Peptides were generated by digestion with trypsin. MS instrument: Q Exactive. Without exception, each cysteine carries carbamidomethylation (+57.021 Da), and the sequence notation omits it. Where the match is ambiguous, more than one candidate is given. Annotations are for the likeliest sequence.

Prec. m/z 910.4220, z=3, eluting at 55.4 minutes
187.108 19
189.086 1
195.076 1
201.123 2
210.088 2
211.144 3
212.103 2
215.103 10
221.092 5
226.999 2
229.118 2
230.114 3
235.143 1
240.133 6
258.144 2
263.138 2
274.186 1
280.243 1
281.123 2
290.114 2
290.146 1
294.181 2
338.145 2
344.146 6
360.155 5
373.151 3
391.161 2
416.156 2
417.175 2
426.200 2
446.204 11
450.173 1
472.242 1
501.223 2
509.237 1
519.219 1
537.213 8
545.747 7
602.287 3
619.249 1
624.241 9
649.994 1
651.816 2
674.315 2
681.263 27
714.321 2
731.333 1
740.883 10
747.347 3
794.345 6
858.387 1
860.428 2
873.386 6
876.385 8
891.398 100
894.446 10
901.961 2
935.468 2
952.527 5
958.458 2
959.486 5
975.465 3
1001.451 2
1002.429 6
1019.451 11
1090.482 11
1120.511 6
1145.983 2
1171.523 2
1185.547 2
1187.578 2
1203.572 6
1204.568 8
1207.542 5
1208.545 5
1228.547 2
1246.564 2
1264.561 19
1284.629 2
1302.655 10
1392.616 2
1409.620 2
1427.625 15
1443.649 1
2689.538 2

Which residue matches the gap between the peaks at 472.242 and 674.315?
With a residue mass of 202.074, tryptophan (W) with oxidation matches the gap of 202.073.

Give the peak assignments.
187.108: a2
189.086: internal ST
201.123: internal VE-CO
211.144: internal PL
212.103: internal TQ-H2O
215.103: b2
221.092: internal YG
229.118: internal VE
230.114: internal TQ
235.143: internal VY-CO
240.133: internal EK-H2O
258.144: internal EK
263.138: internal VY
290.146: y2
344.146: b3
360.155: internal PFD
417.175: internal GPFD
446.204: y8^2
450.173: y3
472.242: b4
501.223: y9-H2O^2
537.213: y4
545.747: b9^2
602.287: b10^2
624.241: y5
651.816: b11^2
674.315: b5
681.263: y6
714.321: y13^2
731.333: b6
794.345: y7
873.386: y8-H2O
891.398: y8
975.465: b8
1001.451: y9-H2O
1002.429: y9-NH3
1019.451: y9
1090.482: b9
1120.511: y10
1185.547: b10-H2O
1203.572: b10
1204.568: b10 isotope
1207.542: y11
1208.545: y11 isotope
1246.564: y12-H2O
1264.561: y12
1284.629: b11-H2O
1302.655: b11
1409.620: y13-H2O
1427.625: y13

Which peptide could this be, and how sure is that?
DVEKW(ox)GPFDLVYGSTQPLGSSCDR [very likely, 90%]